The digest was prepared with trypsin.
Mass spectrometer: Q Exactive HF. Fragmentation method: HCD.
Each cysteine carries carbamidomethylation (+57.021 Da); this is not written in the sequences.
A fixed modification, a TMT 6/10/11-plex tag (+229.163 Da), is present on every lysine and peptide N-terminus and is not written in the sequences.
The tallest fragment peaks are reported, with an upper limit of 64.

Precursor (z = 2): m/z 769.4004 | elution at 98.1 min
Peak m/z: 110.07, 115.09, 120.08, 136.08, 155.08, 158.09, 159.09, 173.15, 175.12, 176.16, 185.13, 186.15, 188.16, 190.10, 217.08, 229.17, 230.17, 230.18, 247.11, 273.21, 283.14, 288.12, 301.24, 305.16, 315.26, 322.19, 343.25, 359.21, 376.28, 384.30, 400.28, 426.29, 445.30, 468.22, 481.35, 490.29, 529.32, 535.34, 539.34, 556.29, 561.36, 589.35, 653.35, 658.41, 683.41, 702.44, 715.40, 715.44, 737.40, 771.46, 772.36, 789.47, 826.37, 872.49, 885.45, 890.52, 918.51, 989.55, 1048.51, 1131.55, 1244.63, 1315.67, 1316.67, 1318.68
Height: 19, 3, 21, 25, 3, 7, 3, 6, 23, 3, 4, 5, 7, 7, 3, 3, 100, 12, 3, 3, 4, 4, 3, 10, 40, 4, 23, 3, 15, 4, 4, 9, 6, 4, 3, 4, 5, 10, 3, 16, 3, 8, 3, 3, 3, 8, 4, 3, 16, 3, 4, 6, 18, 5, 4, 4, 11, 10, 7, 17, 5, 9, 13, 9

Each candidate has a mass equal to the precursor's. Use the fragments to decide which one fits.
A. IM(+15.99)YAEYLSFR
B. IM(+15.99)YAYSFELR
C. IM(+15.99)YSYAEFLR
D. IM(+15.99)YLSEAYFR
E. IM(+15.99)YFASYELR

Answer: D

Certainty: 0.99
What each peak is: 120.08 -> imm. F; 136.08 -> imm. Y; 158.09 -> y1-NH3; 175.12 -> y1; 230.17 -> whole tag; 288.12 -> int. SEA; 305.16 -> y2-NH3; 315.26 -> a1; 322.19 -> y2; 343.25 -> b1; 426.29 -> b2-CH4SO; 468.22 -> y3-NH3; 490.29 -> b2; 556.29 -> y4; 589.35 -> b3-CH4SO; 653.35 -> b3; 702.44 -> b4-CH4SO; 737.40 -> precursor-CH4SO^2; 772.36 -> y6; 789.47 -> b5-CH4SO; 885.45 -> y7; 918.51 -> b6-CH4SO; 989.55 -> b7-CH4SO; 1048.51 -> y8; 1131.55 -> y9-CH4SO